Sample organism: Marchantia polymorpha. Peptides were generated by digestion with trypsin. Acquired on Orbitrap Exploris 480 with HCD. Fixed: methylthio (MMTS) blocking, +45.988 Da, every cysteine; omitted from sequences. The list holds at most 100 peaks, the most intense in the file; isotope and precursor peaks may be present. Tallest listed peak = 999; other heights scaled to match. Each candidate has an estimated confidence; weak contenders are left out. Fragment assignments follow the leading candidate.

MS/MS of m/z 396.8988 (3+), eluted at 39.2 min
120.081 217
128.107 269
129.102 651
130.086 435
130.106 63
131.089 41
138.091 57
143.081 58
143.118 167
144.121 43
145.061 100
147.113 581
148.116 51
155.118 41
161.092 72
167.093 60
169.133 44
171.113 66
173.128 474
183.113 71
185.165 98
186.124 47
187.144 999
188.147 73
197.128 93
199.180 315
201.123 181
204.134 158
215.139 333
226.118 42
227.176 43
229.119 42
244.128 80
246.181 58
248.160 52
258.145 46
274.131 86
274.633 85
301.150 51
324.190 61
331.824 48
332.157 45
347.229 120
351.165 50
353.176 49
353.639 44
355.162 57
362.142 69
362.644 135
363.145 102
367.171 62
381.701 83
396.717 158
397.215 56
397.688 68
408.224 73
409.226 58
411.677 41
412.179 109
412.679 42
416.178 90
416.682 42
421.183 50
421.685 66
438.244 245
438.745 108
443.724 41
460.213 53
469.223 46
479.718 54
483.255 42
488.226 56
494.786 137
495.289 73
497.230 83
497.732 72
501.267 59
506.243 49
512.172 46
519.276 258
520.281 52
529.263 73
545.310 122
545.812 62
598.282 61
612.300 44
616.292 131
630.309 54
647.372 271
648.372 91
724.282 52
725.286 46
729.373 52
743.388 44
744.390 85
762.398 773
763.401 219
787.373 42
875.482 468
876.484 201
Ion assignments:
147.11: y1 +K
246.18: y2 +V
347.23: y3 +T
519.28: y5 +GD
647.37: y6 +K
324.19: y6^2+
762.40: y7 +D
381.70: y7^2+
875.48: y8 +I
438.24: y8^2+
494.79: y9^2+ +L
545.31: y10^2+ +T
201.12: b2 +VT
129.10: y1-H2O
130.09: y1-NH3
501.27: y5-H2O
744.39: y7-H2O
183.11: b2-H2O
173.13: a2
301.15: internal-DKG
416.18: internal-DKGD
130.11: y1-H2O iso1
131.09: y1-NH3 iso1
148.12: y1 iso1
438.75: y8^2+ iso1
495.29: y9^2+ iso1
520.28: y5 iso1
545.81: y10^2+ iso1
648.37: y6 iso1
763.40: y7 iso1
876.48: y8 iso1
Best match: VTLIDKGDTVK
Posterior probability: 99%
Other candidates: nothing close
Modified residues: none
Chemical formula: C52H93N13O18
Explained intensity: 50%
Cleavages seen: 9 of 10
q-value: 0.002
Observed mass: 1187.675 Da
Residues the ladder does not order: G7-D8